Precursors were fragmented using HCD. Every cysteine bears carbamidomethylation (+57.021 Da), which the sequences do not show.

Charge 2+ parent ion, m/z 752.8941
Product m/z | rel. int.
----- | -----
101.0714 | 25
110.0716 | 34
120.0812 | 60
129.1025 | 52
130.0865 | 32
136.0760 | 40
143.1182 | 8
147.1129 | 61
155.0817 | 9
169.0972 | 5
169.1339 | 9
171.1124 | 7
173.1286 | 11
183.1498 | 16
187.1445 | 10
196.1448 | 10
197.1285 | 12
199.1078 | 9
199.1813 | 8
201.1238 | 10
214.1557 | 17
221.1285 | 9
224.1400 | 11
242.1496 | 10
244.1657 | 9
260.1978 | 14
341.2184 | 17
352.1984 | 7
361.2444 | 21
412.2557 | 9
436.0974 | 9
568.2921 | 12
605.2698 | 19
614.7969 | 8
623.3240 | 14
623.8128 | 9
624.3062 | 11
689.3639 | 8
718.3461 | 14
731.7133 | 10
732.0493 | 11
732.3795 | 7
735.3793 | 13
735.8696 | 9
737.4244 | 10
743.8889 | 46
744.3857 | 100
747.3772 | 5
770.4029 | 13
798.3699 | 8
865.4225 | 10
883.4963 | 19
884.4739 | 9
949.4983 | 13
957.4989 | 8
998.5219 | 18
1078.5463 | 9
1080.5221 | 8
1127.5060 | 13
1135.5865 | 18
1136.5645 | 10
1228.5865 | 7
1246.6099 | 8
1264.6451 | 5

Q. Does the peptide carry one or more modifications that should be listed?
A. No modification to report.

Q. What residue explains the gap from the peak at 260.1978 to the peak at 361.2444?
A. The match is threonine (T): gap 101.0466, residue mass 101.0477.

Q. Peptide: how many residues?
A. 12 residues in total.

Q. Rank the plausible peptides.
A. QLQHDLFFDTLK, 0.99

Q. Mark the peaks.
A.
y1: 147.1129
y2: 260.1978
y3: 361.2444
y6: 770.4029
y7: 883.4963
y8: 998.5219
y9: 1135.5865
y9++: 568.2921
b2: 242.1496
b6: 735.3793
y1-H2O: 129.1025
y1-NH3: 130.0865
y10-NH3: 1246.6099
y10-H2O++: 623.3240
y10-NH3++: 623.8128
b2-H2O: 224.1400
b3-H2O: 352.1984
b5-NH3: 605.2698
b6-NH3: 718.3461
b7-NH3: 865.4225
b9-NH3: 1127.5060
a1: 101.0714
a2: 214.1557
parent-H2O++: 743.8889
parent-NH3++: 744.3857
imm(H): 110.0716
imm(F): 120.0812